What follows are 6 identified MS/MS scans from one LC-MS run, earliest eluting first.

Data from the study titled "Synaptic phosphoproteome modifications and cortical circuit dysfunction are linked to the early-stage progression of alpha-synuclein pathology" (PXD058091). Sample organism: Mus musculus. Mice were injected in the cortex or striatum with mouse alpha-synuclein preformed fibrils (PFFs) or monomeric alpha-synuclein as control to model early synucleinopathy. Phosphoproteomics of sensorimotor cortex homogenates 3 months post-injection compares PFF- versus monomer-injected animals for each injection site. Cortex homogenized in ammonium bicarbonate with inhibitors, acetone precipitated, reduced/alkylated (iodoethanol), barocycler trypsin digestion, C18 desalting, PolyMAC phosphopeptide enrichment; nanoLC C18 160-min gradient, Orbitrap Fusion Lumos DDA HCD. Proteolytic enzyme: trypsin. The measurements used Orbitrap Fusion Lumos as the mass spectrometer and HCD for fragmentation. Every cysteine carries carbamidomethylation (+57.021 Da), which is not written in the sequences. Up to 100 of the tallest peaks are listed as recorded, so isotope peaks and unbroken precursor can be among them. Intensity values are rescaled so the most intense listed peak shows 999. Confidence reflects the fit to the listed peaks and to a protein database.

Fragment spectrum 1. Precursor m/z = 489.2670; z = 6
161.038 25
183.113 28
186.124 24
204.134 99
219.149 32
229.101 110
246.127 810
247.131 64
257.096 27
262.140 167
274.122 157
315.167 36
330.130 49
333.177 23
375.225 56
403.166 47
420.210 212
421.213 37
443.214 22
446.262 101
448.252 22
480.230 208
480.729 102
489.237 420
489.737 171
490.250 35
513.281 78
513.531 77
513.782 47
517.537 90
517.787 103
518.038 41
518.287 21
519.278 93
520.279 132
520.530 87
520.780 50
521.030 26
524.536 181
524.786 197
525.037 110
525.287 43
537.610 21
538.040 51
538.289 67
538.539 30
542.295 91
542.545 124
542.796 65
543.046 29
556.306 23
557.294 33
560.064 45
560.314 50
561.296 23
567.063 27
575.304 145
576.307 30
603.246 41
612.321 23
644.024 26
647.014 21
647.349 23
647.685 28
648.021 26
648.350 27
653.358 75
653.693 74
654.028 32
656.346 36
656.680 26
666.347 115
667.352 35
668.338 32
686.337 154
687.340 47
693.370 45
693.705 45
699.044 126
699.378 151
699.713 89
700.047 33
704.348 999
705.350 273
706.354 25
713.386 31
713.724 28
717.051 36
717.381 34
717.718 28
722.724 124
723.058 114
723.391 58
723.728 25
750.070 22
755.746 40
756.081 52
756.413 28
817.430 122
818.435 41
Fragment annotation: 420.210 -> y4 | 699.378 -> b19^3 isotope | 699.044 -> b19^3 | 722.724 -> b20^3 | 666.347 -> y6 | 723.058 -> b20^3 isotope | 204.134 -> y2 | 519.278 -> y5 | 699.713 -> b19^3 2nd isotope | 653.358 -> b18^3 | 653.693 -> b18^3 isotope | 538.289 -> y15^3 | 723.391 -> b20^3 2nd isotope | 756.081 -> b21^3 isotope | 755.746 -> b21^3 | 421.213 -> y4 isotope | 315.167 -> y3-H2O | 667.352 -> y6 isotope | 700.047 -> b19^3 3rd isotope | 654.028 -> b18^3 2nd isotope | 756.413 -> b21^3 2nd isotope | 723.728 -> b20^3 3rd isotope | 186.124 -> b2 | 333.177 -> y3
Shortlist:
- KGTVVAEKDRPHEGTRPVHAVFVSEGK, 99%
Apparently also in the isolation window: CIEEAIDK (2+, m/z 489.23): 262.140 -> y2 | 274.122 -> b2 | 375.225 -> y3 | 403.166 -> b3 | 446.262 -> y4 | 575.304 -> y5 | 603.246 -> b5 | 704.348 -> y6 | 817.430 -> y7

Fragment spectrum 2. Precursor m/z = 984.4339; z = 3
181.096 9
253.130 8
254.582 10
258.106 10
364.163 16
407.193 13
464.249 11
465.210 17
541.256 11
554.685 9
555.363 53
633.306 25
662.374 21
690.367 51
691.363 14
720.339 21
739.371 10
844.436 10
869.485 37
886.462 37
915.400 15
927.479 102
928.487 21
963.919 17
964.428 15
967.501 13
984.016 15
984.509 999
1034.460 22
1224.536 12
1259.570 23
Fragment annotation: 927.479 -> b9-H3PO4 | 690.367 -> b6 | 633.306 -> y6 | 1259.570 -> y12 | 1034.460 -> y10 | 662.374 -> a6 | 720.339 -> y7 | 928.487 -> b9-H3PO4 isotope | 465.210 -> y4 | 963.919 -> y18^2 | 364.163 -> y3 | 915.400 -> y17^2 | 964.428 -> y18^2 isotope | 407.193 -> internal PPPD | 464.249 -> b9-H3PO4^2 | 844.436 -> b8
Shortlist:
- HERPAVPGT[Phospho]PPPDCTPQAQDSPATCGK, 90%

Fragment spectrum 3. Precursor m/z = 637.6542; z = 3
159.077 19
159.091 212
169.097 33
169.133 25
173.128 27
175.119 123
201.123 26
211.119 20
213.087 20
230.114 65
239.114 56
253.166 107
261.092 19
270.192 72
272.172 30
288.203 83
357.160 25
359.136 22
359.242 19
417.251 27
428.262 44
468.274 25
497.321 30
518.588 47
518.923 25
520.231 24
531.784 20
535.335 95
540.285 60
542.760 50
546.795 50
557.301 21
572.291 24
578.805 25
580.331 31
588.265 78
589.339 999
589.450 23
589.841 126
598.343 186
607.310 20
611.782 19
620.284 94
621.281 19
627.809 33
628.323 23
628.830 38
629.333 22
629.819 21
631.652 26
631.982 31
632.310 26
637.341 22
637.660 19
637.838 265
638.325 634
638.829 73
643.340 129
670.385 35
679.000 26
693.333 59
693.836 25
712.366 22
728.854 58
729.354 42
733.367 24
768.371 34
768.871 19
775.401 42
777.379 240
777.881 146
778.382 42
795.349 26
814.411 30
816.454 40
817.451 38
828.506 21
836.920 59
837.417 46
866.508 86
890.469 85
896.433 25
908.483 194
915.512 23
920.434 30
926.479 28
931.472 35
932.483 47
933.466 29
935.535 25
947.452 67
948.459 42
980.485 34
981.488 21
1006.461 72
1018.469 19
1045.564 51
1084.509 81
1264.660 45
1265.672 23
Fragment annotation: 175.119 -> y1 | 288.203 -> y2 | 270.192 -> y2-H2O | 836.920 -> y15^2 | 239.114 -> b2 | 837.417 -> y15^2 isotope | 1264.660 -> y11 | 631.982 -> parent-H2O^3 isotope | 631.652 -> parent-H2O^3 | 915.512 -> y8 | 1265.672 -> y11 isotope | 828.506 -> y7 | 211.119 -> a2 | 359.242 -> y3
Shortlist:
- HTPSSHPDHSLLQDALR, 90%

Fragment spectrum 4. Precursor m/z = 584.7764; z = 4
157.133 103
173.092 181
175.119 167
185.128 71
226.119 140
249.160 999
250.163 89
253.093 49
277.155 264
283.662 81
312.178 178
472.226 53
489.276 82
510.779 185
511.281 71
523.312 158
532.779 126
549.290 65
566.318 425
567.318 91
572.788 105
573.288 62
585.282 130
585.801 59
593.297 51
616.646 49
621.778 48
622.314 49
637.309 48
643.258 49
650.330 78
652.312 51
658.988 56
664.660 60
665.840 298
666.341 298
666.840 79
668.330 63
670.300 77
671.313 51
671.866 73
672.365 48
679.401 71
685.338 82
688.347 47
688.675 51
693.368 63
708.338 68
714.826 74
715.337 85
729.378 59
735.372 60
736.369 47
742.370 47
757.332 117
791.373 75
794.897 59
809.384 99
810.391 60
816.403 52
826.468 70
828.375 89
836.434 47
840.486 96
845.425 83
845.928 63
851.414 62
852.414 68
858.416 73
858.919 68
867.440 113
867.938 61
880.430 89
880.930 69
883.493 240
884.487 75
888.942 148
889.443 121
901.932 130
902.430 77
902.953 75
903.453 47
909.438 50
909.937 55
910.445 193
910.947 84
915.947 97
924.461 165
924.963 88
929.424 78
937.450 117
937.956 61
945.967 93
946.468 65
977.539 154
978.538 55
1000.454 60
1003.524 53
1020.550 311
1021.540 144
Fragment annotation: 666.341 -> y11-H3PO4^2 isotope | 665.840 -> y11-H3PO4^2 | 175.119 -> y1 | 572.788 -> y9-H3PO4^2 | 157.133 -> a2 | 809.384 -> b8 | 685.338 -> y5 | 666.840 -> y11-H3PO4^2 2nd isotope | 791.373 -> b8-H2O | 714.826 -> y11^2 | 185.128 -> b2 | 852.414 -> y7-H3PO4 isotope | 708.338 -> b7 | 573.288 -> y9-H3PO4^2 isotope | 851.414 -> y7-H3PO4 | 810.391 -> b8 isotope | 909.937 -> y16-H3PO4^2 isotope | 593.297 -> b6 | 671.313 -> y10^2 | 909.438 -> y16-H3PO4^2 | 622.314 -> y10-H3PO4^2 | 621.778 -> y9^2
Shortlist:
- ALVHDGDTVSVHRPS[Phospho]FYAER, 90%

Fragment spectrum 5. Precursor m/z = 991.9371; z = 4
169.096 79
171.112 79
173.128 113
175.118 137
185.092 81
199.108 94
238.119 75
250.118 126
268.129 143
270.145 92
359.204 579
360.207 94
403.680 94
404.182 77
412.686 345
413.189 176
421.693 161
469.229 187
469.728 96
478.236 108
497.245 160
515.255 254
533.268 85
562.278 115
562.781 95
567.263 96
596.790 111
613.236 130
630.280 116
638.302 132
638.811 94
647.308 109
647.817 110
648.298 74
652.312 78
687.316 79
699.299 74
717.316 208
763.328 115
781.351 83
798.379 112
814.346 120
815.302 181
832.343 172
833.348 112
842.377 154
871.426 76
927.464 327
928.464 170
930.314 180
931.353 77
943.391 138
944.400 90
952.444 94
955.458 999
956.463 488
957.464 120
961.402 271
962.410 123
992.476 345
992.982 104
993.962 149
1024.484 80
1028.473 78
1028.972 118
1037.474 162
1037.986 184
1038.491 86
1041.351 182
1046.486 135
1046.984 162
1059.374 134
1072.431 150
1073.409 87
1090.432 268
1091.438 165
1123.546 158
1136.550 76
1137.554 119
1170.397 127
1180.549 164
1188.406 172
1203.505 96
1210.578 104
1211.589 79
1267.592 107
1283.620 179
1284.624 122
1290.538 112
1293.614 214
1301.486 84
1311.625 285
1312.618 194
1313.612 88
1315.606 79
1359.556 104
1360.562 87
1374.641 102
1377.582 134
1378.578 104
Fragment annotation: 955.458 -> b9 | 359.204 -> y3 | 956.463 -> b9 isotope | 412.686 -> b8-H2O^2 | 927.464 -> a9 | 1311.625 -> b13 | 961.402 -> y9-H3PO4 | 1090.432 -> y10-H3PO4 | 515.255 -> y5-H3PO4 | 1293.614 -> b13-H2O | 717.316 -> y7-H3PO4 | 1312.618 -> b13 isotope | 469.229 -> b9-H2O^2 | 1041.351 -> y9-H2O | 815.302 -> y7 | 930.314 -> y8 | 413.189 -> b8-H2O^2 isotope | 1188.406 -> y10 | 832.343 -> y8-H3PO4 | 928.464 -> a9 isotope | 1091.438 -> y10-H3PO4 isotope | 1180.549 -> b24-NH3^2 | 1046.984 -> b21^2 isotope | 1037.474 -> b21-H2O^2 | 421.693 -> b8^2 | 1123.546 -> b11 | 842.377 -> b8 | 993.962 -> b20-H2O^2 | 175.118 -> y1 | 1046.486 -> b21^2 | 1377.582 -> y13-H3PO4 | 1059.374 -> y9 | 613.236 -> y5 | 1170.397 -> y10-H2O | 962.410 -> y9-H3PO4 isotope | 957.464 -> b9 2nd isotope | 630.280 -> y6-H3PO4 | 562.278 -> b11^2 | 833.348 -> y8-H3PO4 isotope | 1290.538 -> y12-H3PO4 | 596.790 -> b12-H2O^2 | 647.308 -> b13-H2O^2 | 478.236 -> b9^2 | 1378.578 -> y13-H3PO4 isotope | 1210.578 -> b12 | 469.728 -> b9-H2O^2 isotope | 567.263 -> b5 | 1203.505 -> y11-H3PO4 | 562.781 -> b11^2 isotope | 360.207 -> y3 isotope | 952.444 -> b19^2 | 199.108 -> internal TP | 1313.612 -> b13 2nd isotope | 1301.486 -> y11 | 185.092 -> internal PS | 169.096 -> internal PA | 171.112 -> internal TP-CO | 1211.589 -> b12 isotope
Shortlist:
- SRGEHSSTLPASTPSYTSGTSPTSLSSLEEDSDSS[Phospho]PSR, 90%
- SRGEHSSTLPASTPSYTSGTSPTSLSSLEEDSDS[Phospho]SPSR, 5%

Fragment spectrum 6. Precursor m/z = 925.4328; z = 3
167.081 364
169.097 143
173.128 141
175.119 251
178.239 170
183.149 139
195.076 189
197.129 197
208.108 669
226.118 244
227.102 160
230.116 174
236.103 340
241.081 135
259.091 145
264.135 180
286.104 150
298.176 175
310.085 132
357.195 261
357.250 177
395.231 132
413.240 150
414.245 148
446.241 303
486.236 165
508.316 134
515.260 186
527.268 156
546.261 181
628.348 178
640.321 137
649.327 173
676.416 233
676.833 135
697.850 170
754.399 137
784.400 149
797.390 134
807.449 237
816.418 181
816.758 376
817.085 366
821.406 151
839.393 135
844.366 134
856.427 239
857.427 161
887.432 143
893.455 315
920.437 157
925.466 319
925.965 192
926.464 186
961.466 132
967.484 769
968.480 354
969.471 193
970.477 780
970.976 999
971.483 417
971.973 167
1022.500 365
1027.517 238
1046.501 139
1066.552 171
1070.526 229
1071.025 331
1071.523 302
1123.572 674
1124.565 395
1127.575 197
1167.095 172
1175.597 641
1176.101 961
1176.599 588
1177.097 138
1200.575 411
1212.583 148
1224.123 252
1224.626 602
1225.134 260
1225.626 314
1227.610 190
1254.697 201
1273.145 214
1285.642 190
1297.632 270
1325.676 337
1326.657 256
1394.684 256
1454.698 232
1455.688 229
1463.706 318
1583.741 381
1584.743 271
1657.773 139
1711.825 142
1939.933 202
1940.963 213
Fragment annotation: 970.976 -> y16^2 isotope | 1176.101 -> y20^2 isotope | 970.477 -> y16^2 | 967.484 -> y7 | 1123.572 -> y9 | 1175.597 -> y20^2 | 1224.626 -> y10 | 1176.599 -> y20^2 2nd isotope | 971.483 -> y16^2 2nd isotope | 1124.565 -> y9 isotope | 1583.741 -> y13 | 816.758 -> y21^3 isotope | 817.085 -> y21^3 2nd isotope | 968.480 -> y7 isotope | 1325.676 -> y11 | 1071.025 -> y18^2 isotope | 1225.626 -> y10 isotope | 1071.523 -> y18^2 2nd isotope | 1584.743 -> y13 isotope | 357.195 -> internal PMK | 1224.123 -> y21^2 | 856.427 -> y14^2 | 807.449 -> y6 | 676.416 -> y5 | 1454.698 -> y12 | 1070.526 -> y18^2 | 1455.688 -> y12 isotope | 1939.933 -> y16 | 816.418 -> y21^3 | 357.250 -> y3 | 298.176 -> internal PLS | 1167.095 -> y20-NH3^2 | 1066.552 -> y8 | 486.236 -> internal PMKE | 1711.825 -> y14 | 1177.097 -> y20^2 3rd isotope | 961.466 -> y16-H2O^2
Shortlist:
- CS[Phospho]PPLSLPMKEETTGVCMYRPIK, 99%